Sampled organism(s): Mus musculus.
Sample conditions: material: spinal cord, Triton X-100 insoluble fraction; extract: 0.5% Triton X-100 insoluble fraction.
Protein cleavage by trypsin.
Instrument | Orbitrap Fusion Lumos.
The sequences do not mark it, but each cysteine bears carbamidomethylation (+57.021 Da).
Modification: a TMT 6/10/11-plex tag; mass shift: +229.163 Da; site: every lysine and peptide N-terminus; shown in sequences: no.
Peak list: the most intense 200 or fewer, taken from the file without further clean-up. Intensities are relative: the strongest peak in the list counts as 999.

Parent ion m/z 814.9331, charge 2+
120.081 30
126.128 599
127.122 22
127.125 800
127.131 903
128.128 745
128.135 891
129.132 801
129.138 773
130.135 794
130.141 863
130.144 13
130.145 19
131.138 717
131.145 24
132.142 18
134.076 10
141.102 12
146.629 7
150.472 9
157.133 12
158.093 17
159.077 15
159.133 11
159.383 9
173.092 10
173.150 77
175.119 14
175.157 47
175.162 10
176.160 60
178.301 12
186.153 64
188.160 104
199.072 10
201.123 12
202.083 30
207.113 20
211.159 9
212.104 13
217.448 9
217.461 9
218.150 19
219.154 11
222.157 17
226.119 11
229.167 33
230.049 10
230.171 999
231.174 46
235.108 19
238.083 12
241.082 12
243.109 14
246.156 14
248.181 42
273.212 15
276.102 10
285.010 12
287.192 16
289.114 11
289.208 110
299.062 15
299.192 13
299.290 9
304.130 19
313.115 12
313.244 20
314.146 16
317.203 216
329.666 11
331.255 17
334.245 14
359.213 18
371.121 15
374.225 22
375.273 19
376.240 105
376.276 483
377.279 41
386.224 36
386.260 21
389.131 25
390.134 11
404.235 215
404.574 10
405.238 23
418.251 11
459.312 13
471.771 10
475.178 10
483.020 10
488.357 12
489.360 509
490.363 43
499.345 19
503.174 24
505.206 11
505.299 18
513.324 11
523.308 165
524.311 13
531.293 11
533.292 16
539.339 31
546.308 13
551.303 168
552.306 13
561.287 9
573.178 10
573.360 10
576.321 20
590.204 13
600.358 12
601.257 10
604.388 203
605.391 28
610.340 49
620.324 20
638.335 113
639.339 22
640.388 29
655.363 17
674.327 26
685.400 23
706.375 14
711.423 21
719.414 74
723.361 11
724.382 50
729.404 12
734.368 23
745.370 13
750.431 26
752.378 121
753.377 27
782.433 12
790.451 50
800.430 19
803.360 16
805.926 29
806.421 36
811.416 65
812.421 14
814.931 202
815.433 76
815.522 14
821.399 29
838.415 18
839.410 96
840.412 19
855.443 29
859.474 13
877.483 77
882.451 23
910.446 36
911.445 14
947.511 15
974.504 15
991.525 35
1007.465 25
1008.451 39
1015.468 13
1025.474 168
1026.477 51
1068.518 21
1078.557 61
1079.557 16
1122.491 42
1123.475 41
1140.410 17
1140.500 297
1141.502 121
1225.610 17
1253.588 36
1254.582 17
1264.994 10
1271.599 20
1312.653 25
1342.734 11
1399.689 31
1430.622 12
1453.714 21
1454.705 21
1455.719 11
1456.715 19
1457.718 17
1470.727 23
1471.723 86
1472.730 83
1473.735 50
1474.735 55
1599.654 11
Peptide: SSFSNSADDIK (confidence 0.99)
Modified residues: only the fixed ones | Theoretical neutral mass: 1627.8459 Da | Precursor error: +3.5 ppm | Share of listed intensity explained: 86% | Bonds covered: 10 of 10 | Neutral mass: 1627.852 Da
What each peak is:
intact tag 230.171
tag reporter 127.131
tag reporter 128.135
tag reporter 130.141
tag reporter 129.132
tag reporter 127.125
tag reporter 130.135
tag reporter 129.138
tag reporter 128.128
tag reporter 131.138
tag reporter 126.128
y2 489.360
y1 376.276
b9 1140.500
b1 317.203
b2 404.235
y3 604.388
precursor++ 814.931
b8 1025.474
b3 551.303
a3 523.308
b5 752.378
b9 isotope 1141.502
b4 638.335
a1 289.208
a2 376.240
b6 839.410
y6 877.483
precursor++ isotope 815.433
y4 719.414
a6 811.416
y8 1078.557
b8 isotope 1026.477
y5 790.451
a5 724.382
a4 610.340
intact tag isotope 231.174
y2 isotope 490.363
b9-H2O 1122.491
b9-NH3 1123.475
y1 isotope 377.279
b8-NH3 1008.451
precursor-NH3++ 806.421
b2-H2O 386.224
b7 910.446
b10 1253.588
y7 991.525
immonium F 120.081
internal-SN 202.083
precursor-H2O++ 805.926
b6-H2O 821.399
y3 isotope 605.391
b5 isotope 753.377
internal-SADD 389.131
b8-H2O 1007.465
y10 1312.653
tag reporter 131.145
b2 isotope 405.238
b5-H2O 734.368
a7 882.451
b4 isotope 639.339
tag reporter 127.122
b4-H2O 620.324
internal-SF-CO 207.113
tag reporter 130.145
internal-SF 235.108
b6 isotope 840.412
tag reporter isotope 132.142
b10 isotope 1254.582
b3-H2O 533.292
y8 isotope 1079.557
y7-NH3 974.504
internal-SA 159.077
a6 isotope 812.421
b7 isotope 911.445
b3 isotope 552.306
tag reporter 130.144
y6-H2O 859.474
a3 isotope 524.311
internal-SADD isotope 390.134
internal-SNS 289.114